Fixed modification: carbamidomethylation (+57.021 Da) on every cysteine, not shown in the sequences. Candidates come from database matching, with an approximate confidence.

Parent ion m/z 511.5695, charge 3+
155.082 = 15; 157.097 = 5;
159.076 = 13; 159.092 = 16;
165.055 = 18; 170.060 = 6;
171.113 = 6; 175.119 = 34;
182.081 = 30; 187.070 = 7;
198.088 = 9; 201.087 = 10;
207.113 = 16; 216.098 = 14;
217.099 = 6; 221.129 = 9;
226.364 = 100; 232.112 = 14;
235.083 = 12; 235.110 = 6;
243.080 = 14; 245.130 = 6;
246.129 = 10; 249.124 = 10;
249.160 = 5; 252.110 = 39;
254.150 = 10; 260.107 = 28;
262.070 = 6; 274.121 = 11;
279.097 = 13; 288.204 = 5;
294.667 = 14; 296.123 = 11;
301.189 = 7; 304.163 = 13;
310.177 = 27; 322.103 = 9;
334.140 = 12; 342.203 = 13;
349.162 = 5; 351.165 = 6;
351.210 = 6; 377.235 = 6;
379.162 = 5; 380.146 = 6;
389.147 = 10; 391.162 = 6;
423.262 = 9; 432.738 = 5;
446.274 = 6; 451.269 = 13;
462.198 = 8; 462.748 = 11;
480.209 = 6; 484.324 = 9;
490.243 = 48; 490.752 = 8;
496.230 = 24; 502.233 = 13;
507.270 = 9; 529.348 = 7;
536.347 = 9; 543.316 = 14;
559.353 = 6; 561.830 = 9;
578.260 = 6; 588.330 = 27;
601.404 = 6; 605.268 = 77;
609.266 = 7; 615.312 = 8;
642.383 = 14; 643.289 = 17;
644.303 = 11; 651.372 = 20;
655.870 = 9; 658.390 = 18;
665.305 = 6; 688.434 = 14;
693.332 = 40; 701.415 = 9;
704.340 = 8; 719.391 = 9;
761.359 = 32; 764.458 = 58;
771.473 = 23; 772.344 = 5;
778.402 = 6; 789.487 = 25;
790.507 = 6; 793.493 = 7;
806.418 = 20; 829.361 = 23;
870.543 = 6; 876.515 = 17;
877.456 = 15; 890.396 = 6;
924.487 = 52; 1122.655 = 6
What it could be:
1. NHPFFEGVDWER [99%]
Mods: none
Precursor error: +1.5 ppm
Intensity explained: 24%
Bond coverage: 10 of 11
Species: Homo sapiens
Residues the ladder does not order: N1-H2
Labelled peaks: y4 at 605.268; y3 at 490.243; b2 at 252.110; y1 at 175.119; y6 at 761.359; b4 at 496.230; b7 at 829.361; immonium W at 159.092; y2 at 304.163; internal-FEG at 334.140; b2-NH3 at 235.083; y5 at 704.340; internal-PFFEG at 578.260; y7 at 890.396; b6 at 772.344; b3 at 349.162

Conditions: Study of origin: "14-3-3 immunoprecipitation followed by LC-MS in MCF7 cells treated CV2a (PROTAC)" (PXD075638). The specimen is from Homo sapiens. Experimental condition: strain: MCF7; material: cells; extract: pan-14-3-3 immunoprecipitation. The peptides result from digestion with trypsin. Acquisition details: instrument Orbitrap Exploris 480, fragmentation HCD.